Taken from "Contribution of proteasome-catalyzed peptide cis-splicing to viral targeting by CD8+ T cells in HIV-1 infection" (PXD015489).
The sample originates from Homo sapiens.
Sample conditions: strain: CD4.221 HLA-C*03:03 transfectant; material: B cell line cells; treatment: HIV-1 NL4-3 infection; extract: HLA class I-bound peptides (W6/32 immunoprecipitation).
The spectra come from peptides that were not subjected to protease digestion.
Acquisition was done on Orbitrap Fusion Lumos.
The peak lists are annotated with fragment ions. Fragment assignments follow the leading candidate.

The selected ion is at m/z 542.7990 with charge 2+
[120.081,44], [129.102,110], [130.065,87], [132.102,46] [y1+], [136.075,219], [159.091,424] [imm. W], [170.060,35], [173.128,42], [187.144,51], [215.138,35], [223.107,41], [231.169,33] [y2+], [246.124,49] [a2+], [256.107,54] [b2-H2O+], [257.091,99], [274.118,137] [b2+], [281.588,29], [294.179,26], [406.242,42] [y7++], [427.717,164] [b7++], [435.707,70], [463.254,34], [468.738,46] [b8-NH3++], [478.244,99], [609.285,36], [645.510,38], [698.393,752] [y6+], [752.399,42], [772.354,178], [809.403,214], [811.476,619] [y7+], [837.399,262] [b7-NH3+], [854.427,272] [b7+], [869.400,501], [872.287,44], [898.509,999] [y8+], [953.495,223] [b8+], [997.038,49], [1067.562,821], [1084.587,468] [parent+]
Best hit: WSISSRHVL, probability 0.99
PTMs: none | Molecular formula: C49H77N15O13 | Measured neutral mass: 1083.583 Da | Order not fixed by the main ion series: S4-H7